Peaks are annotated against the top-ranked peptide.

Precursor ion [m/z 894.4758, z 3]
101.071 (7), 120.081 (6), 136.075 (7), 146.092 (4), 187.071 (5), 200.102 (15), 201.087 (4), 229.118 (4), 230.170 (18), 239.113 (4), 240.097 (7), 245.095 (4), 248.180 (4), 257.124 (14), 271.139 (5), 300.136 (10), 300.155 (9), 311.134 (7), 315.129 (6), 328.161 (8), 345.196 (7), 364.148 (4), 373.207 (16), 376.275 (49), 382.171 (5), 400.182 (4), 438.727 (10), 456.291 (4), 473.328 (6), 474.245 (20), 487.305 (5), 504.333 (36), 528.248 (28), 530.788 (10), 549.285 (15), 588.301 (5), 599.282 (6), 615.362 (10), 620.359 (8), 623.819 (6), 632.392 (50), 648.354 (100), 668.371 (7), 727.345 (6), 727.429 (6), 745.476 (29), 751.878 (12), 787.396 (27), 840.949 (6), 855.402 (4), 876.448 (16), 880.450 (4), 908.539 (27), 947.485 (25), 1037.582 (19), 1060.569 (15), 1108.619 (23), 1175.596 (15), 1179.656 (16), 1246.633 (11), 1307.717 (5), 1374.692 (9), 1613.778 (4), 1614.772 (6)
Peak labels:
376.28	y1 +K[TMT6plex]
504.33	y2 +Q
632.39	y3 +Q
745.48	y4 +I
908.54	y5 +Y
1037.58	y6 +E
1108.62	y7 +A
1179.66	y8 +A
1307.72	y9 +Q
345.20	b1 +[TMT6plex]-D
549.29	b3 +GF
648.35	b4 +V
876.45	b6 +PM
947.49	b7 +A
1060.57	b8 +L
1175.60	b9 +D
1246.63	b10 +A
1374.69	b11 +Q
487.31	y2-17
615.36	y3-17
620.36	a4
187.07	int DA
200.10	int AQ
201.09	int AE
229.12	int LD
257.12	int QQ
271.14	int QAA
300.14	int PMA
300.16	int ALD
315.13	int DAQ
328.16	int AQQ
364.15	int AEY
400.18	int QAAE
528.25	int PMALD
599.28	int PMALDA
101.07	imm(Q)
120.08	imm(F)
136.08	imm(Y)
230.17	cleaved tag
Proposed peptide: [TMT6plex]-DGFVPMALDAQQAAEYIQQK[TMT6plex] (confident, 99%)
Calculated mass: 2680.3936 Da | Error: +4.4 ppm | Matched intensity: 77% | Bond coverage: 17 of 19 | Organism: Oceanidesulfovibrio marinus | Residues the ladder does not order: G2-F3, P5-M6
Apparently also in the isolation window: [TMT6plex]-LTPWPM[Oxidation]LPENC[Carbamidomethyl]FAPDPDLPAR/3 at m/z 894.78, with y4 456.29, y6 668.37, b4 727.43, y8 880.45

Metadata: Source organism: Oceanidesulfovibrio marinus. The sample: run type: fraction series; strain: CS1; material: cells. The sample was digested using trypsin. Measured on Q Exactive Plus (HCD).